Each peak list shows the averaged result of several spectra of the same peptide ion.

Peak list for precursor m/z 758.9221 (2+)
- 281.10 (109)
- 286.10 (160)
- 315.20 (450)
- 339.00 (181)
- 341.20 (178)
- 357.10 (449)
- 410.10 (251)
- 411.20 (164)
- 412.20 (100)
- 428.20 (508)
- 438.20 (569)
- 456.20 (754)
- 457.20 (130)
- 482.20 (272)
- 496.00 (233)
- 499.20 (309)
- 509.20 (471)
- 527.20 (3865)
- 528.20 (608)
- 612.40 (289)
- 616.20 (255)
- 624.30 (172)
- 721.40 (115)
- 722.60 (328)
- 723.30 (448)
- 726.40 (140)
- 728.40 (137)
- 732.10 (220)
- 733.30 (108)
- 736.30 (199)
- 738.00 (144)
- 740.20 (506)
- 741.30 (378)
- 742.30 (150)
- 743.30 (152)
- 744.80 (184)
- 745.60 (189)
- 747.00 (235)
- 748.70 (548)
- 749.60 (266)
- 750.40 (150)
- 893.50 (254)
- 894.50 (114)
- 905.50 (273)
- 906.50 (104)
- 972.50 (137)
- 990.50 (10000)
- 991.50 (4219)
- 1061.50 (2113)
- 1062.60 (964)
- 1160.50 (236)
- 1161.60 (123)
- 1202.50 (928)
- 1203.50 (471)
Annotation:
- y3, 315.20
- b4, 357.10
- b5-H2O, 438.20
- b5, 456.20
- b5+i, 457.20
- a6, 499.20
- b6-H2O, 509.20
- b6, 527.20
- b6+i, 528.20
- y6, 612.40
- y13(2+), 616.20
- y9, 893.50
- y9+i, 894.50
- b10, 905.50
- b10+i, 906.50
- y10, 990.50
- y10+i, 991.50
- y11, 1061.50
- y11+i, 1062.60
- y12, 1160.50
- y12+i, 1161.60
- b13, 1202.50
- b13+i, 1203.50
Best match: DAVAVAPPPSPSLPAK
Confidence: 0.99
Formula: C69H113N17O21 | Matched intensity: 80% | Species: Rattus norvegicus | Order taken from the database: D1-V3, P8-S10, P11-L13, P14-K16

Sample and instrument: Biological source: Rattus norvegicus. The data were collected using CID fragmentation. Fragments were measured at unit resolution, so match them within 0.5 m/z.